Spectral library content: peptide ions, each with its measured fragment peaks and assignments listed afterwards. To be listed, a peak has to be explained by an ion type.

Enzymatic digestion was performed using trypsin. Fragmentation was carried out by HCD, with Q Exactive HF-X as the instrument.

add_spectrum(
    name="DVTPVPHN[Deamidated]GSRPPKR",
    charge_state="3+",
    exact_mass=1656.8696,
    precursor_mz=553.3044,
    mz=[110.073, 175.122, 187.111, 215.106, 316.154, 399.244, 448.255, 456.760, 481.939, 525.288, 547.636, 573.817, 623.354, 671.876, 722.404, 722.907, 746.376],
    rel=[23, 12, 31, 33, 14, 8, 11, 18, 18, 6, 7, 58, 11, 72, 13, 17, 100],
    ion=["imm(H)", "y1", "a2", "b2", "b3", "y7²⁺", "y8-NH3²⁺", "y8²⁺", "y13³⁺", "y9²⁺", "precursor-NH3³⁺", "y10²⁺", "y11²⁺", "y12²⁺", "y13²⁺", "y13²⁺ M+1", "b7"]
)
P(correct): 98%

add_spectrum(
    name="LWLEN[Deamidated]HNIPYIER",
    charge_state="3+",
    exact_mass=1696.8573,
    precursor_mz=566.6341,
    mz=[110.073, 136.078, 159.094, 175.121, 272.180, 300.175, 339.189, 367.140, 417.251, 495.224, 521.285, 569.792, 578.797, 580.320, 634.313, 643.320, 677.370, 690.857, 699.864, 784.389, 790.456, 904.498, 908.434, 1156.586],
    rel=[9, 7, 31, 15, 46, 34, 7, 6, 6, 7, 12, 7, 13, 8, 9, 8, 100, 9, 28, 6, 15, 30, 6, 7],
    ion=["imm(H)", "imm(Y)", "imm(W)", "y1", "a2", "b2", "y5²⁺", "int N[Deamidated]HN", "y3", "int LEN[Deamidated]H", "y8²⁺", "y9-H2O²⁺", "y9²⁺", "y4", "y10-H2O²⁺", "y10²⁺", "y5", "y11-H2O²⁺", "y11²⁺", "y12-NH3²⁺", "y6", "y7", "b7", "y9"]
)
P(correct): 98%

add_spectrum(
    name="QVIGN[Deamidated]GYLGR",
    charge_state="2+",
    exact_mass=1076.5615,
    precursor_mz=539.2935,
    mz=[101.073, 175.118, 200.142, 210.127, 228.138, 232.141, 530.280, 565.318, 680.346, 737.365, 833.412, 850.440],
    rel=[10, 11, 40, 17, 18, 11, 37, 28, 17, 64, 11, 100],
    ion=["a1", "y1", "a2", "b2-H2O", "b2", "y2", "precursor-H2O²⁺", "y5", "y6", "y7", "y8-NH3", "y8"]
)
P(correct): 99%

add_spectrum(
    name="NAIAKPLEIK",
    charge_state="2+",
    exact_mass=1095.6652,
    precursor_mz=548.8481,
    mz=[129.104, 130.088, 147.115, 158.095, 169.063, 186.090, 260.201, 299.176, 453.277, 456.308, 491.825, 581.376, 599.385, 727.482, 798.519, 837.502, 911.605],
    rel=[57, 23, 39, 37, 15, 100, 32, 40, 8, 18, 10, 7, 41, 14, 51, 9, 22],
    ion=["y1-H2O", "y1-NH3", "y1", "a2", "b2-NH3", "b2", "y2", "b3", "int PLEI", "y8²⁺", "y9²⁺", "y5-H2O", "y5", "y6", "y7", "b8", "y8"]
)
P(correct): 99%